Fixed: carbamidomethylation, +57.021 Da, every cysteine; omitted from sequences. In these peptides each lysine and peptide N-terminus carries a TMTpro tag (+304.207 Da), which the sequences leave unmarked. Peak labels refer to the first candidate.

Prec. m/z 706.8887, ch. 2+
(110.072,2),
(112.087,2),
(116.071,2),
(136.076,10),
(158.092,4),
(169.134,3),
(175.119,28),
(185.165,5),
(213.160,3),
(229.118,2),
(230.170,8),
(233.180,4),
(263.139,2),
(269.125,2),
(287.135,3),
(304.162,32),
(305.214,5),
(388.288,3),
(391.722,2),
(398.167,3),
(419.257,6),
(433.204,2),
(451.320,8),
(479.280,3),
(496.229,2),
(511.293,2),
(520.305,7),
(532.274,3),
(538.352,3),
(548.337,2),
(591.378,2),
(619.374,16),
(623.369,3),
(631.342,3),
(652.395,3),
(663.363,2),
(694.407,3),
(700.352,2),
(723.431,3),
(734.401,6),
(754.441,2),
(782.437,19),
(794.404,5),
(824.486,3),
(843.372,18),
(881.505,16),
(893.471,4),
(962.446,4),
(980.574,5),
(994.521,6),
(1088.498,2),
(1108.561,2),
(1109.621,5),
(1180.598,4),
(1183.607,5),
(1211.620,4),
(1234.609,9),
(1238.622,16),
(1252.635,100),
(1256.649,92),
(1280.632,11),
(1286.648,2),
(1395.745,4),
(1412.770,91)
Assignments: imm(R-NH3) = 112.087; imm(Y) = 136.076; y(1)-NH3 = 158.092; y(1) = 175.119; y(2)-NH3 = 287.135; y(2) = 304.162; tag ion = 305.214; b(1) = 419.257; y(3) = 433.204; b(2) = 520.305; y(4) = 532.274; a(3) = 591.378; b(3) = 619.374; y(5) = 631.342; a(4) = 754.441; b(4) = 782.437; y(6) = 794.404; b(5) = 881.505; y(7) = 893.471; b(6) = 980.574; y(8) = 994.521; b(7) = 1109.621; prec = 1412.770
ID: NTVYVVEER [99%]
PTMs: only the fixed ones | Share of listed intensity explained: 44% | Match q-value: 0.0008 | Protein's organism: Python bivittatus | Measured neutral mass: 1411.763 Da | Residues the ladder does not order: none

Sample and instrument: Sample source (organism): Python bivittatus. The study asks how post-prandial cardiac hypertrophy in Burmese pythons regresses during fasting after a meal. Python ventricular tissue from several feeding timepoints (2 pythons per timepoint, 2 preparations per ventricle) was profiled by TMT-based proteomics alongside transcriptomics, and FoxO1 function was tested in cultured cardiomyocytes treated with post-fed python plasma. Sample details: material: heart ventricle tissue; mixed: pooled feeding timepoints (TMT multiplex). The protease used was trypsin. These spectra were measured on Q Exactive HF-X. Multiply charged fragments may be listed at their singly charged m/z, since the data were charge-deconvoluted.